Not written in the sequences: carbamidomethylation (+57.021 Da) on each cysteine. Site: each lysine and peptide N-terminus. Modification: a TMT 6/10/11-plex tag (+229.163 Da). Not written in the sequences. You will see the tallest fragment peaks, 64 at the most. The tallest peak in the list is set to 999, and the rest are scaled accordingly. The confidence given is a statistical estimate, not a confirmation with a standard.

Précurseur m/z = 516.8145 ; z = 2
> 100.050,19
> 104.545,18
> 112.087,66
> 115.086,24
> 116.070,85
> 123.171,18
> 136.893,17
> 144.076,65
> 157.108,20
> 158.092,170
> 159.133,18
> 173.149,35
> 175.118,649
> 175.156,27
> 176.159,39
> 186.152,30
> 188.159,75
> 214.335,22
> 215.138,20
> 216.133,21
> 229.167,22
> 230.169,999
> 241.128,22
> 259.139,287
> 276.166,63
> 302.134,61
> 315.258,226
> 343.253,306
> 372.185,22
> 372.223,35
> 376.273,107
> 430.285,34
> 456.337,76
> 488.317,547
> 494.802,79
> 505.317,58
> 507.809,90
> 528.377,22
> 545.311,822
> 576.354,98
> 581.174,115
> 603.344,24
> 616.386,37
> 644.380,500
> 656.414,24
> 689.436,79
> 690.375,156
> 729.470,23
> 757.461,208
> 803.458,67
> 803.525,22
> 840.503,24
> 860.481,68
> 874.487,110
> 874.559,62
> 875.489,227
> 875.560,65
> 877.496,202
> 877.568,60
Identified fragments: y1 +R 175.118, y2 +T 276.166, y4 +VI 488.317, y5 +D 603.344, y6 +S 690.375, b1 +I 343.253, b2 +S 430.285, b3 +D 545.311, b4 +V 644.380, b5 +I 757.461, y1-H2O 157.108, y1-NH3 158.092, y2-NH3 259.139, y3-NH3 372.223, b6-H2O 840.503, a1 315.258, a4 616.386, a5 729.470, p-H2O++ 507.809, int IT 215.138, int SDV 302.134, R-NH3 immonium 112.087, intact tag 230.169
Assignment: ISDVITR
Conf.: 99%
Alternative assignments: none
Calculated mass: 1031.6178 Da
Backbone bonds with an ion: 6 of 6
Measured neutral mass: 1031.614 Da

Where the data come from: Sample source (organism): Mus musculus. Conditions of this sample: material: CD4+ T cell blasts; extract: streptavidin affinity purification; mixed: p110δ-AviTag vs control pull-down, unstimulated vs TCR-stimulated. Proteins were proteolysed with trypsin. Fragment spectra were generated by HCD and measured on Q Exactive Plus.